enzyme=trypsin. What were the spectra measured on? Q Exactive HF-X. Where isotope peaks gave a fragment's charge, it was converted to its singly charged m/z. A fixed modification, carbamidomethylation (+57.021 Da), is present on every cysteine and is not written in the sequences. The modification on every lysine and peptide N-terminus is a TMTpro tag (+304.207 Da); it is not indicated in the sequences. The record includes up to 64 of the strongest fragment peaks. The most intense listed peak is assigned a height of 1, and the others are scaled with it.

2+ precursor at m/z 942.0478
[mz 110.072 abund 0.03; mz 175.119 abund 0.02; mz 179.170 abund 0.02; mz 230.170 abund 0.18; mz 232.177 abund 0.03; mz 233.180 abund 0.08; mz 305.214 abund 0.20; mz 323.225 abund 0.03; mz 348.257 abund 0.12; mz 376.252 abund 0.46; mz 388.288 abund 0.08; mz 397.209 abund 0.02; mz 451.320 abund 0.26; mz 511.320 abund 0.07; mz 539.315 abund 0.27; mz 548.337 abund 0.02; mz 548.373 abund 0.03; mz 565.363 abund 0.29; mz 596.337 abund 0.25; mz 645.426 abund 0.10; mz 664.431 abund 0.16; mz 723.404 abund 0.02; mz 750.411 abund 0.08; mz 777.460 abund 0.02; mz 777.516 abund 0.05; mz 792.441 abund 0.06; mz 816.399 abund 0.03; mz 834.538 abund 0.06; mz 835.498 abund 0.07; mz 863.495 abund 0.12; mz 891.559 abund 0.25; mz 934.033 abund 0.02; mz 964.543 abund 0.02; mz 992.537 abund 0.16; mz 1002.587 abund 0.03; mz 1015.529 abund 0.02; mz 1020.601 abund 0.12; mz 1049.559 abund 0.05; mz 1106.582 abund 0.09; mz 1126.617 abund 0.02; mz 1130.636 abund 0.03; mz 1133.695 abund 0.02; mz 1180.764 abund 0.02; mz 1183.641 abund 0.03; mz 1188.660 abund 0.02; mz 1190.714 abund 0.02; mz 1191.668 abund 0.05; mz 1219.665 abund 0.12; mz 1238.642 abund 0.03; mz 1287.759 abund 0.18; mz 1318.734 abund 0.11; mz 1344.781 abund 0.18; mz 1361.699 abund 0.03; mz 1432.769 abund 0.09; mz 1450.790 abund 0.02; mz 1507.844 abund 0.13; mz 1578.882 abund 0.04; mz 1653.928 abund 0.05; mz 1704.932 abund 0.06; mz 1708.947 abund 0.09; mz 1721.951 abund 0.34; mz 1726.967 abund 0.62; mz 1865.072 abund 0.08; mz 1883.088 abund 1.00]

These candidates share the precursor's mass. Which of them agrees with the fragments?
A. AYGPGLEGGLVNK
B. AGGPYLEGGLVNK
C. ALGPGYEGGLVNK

Option: A; peptide: AYGPGLEGGLVNK. b and y ions that find a matching peak: 23 for A, 18 for B and 17 for C.

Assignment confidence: very high, 99%
Interpreted peaks: 451.32 (y1), 565.36 (y2), 664.43 (y3), 777.52 (y4), 834.54 (y5), 891.56 (y6), 1020.60 (y7), 1133.70 (y8), 1190.71 (y9), 1287.76 (y10), 1344.78 (y11), 1507.84 (y12), 376.25 (b1), 539.32 (b2), 596.34 (b3), 750.41 (b5), 863.50 (b6), 992.54 (b7), 1049.56 (b8), 1106.58 (b9), 1219.67 (b10), 1318.73 (b11), 1432.77 (b12), 548.34 (y2-NH3), 1002.59 (y7-H2O), 348.26 (a1), 511.32 (a2), 835.50 (a6), 964.54 (a7), 1191.67 (a10), 1883.09 (precursor), 397.21 (internal PGLE), 305.21 (tag ion)